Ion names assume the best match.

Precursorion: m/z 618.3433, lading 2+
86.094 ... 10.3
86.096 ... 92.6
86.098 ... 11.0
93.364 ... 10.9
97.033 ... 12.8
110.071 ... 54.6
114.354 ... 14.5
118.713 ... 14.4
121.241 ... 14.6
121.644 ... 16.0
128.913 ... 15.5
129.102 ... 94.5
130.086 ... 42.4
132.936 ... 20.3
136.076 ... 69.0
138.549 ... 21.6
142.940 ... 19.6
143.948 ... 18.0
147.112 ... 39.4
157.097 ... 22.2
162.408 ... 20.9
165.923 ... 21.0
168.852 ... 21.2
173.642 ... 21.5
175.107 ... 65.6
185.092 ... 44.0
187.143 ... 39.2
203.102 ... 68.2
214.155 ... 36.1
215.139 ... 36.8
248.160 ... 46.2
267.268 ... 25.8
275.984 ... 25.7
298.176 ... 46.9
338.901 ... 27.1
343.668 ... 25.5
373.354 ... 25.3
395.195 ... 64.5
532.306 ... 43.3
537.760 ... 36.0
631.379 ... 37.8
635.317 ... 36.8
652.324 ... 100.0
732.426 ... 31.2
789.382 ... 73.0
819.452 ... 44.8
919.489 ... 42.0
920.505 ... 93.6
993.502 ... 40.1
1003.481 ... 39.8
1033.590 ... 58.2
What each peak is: 147.112 = y1 +K, 248.160 = y2 +T, 532.306 = y5 +GNI, 631.379 = y6 +V, 732.426 = y7 +T, 819.452 = y8 +S, 920.505 = y9 +T, 1033.590 = y10 +I, 203.102 = b2 +TT, 129.102 = y1-H2O, 130.086 = y1-NH3, 185.092 = b2-H2O, 298.176 = b3-H2O, 175.107 = a2, 86.096 = imm(L/I)
Best hit: TTITSTVGNITK, probability 0.99
Molecular formula: C52H94N14O20
Calculated monoisotopic mass: 1234.6769 Da
Matched intensity: 43%
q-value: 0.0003
Observed mass: 1234.672 Da
Residues the ladder does not order: G8-I10

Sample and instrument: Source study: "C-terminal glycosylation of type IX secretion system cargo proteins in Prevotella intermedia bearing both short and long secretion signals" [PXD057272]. Sample origin: Prevotella intermedia ATCC 25611 = DSM 20706. Anaerobic culture 24 h; membrane, vesicle and culture fluid fractions; partial TFMS deglycosylation; SDS-PAGE into 12 gel segments, in-gel trypsin digestion; nanoLC-MS/MS on Orbitrap Fusion Lumos with FAIMS (-25/-45 V), HCD and targeted CID. Conditions of this sample: strain: ATCC 25611; medium: brain-heart infusion and tryptic soy broth with hemin, vitamin K and cysteine; time: 24 h growth. The digestion used trypsin. Measurements were performed with Orbitrap Fusion Lumos as the instrument.